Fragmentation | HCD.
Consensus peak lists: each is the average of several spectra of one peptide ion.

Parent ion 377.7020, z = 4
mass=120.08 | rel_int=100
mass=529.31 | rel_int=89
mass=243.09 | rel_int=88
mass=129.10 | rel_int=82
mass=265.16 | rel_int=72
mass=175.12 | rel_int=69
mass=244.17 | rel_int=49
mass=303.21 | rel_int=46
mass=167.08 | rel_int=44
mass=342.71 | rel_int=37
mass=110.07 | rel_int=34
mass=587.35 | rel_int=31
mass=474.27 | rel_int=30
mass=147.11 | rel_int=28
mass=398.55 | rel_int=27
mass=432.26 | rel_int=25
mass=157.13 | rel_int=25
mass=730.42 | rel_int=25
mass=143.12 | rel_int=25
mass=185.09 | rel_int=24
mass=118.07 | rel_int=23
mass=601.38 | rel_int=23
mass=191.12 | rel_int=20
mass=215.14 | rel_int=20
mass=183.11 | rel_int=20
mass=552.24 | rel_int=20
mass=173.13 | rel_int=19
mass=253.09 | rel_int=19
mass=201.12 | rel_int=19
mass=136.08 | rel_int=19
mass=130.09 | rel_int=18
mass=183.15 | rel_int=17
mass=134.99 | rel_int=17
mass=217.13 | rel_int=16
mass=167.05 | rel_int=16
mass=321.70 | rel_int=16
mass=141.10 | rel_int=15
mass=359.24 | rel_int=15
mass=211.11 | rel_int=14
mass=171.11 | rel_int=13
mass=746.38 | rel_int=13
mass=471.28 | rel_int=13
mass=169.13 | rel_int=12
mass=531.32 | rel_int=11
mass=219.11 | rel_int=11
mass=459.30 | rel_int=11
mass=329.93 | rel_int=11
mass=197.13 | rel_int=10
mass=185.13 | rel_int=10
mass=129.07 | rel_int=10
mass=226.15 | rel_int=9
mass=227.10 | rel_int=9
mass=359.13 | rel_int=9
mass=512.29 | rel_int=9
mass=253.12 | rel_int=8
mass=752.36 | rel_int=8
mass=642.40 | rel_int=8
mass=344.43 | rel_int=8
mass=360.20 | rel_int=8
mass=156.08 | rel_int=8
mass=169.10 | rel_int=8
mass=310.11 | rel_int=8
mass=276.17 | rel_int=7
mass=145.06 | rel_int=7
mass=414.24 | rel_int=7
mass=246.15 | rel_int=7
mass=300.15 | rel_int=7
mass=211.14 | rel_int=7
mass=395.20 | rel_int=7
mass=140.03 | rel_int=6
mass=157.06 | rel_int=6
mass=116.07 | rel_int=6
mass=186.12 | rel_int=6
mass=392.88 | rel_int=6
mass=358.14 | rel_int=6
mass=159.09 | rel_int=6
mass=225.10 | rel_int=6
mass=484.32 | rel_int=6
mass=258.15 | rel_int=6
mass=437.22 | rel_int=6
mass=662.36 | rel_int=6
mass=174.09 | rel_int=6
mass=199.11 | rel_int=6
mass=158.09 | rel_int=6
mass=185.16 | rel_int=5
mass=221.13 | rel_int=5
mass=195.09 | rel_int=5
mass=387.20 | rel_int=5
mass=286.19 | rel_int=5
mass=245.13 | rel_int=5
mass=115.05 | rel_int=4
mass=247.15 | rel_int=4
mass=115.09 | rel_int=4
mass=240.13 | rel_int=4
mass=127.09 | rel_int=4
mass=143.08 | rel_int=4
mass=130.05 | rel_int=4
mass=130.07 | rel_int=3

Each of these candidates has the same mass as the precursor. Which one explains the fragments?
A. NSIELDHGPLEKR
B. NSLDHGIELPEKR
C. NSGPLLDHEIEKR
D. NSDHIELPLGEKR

Answer: B, NSLDHGIELPEKR. b and y ions matched to peaks: 6 for A, 10 for B, 3 for C and 4 for D.

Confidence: 0.99
Peak identities: 529.31 [y4], 265.16 [y4(2+)], 175.12 [y1], 303.21 [y2], 110.07 [H immonium], 398.55 [y10(3+)], 432.26 [y3], 321.70 [y5(2+)], 471.28 [y8(2+)], 512.29 [y4-17], 642.40 [y5], 360.20 [y9(3+)], 310.11 [internal DHG], 414.24 [y3-18], 300.15 [internal GIE], 437.22 [internal HGIE], 174.09 [a2], 158.09 [y1-17], 286.19 [y2-17]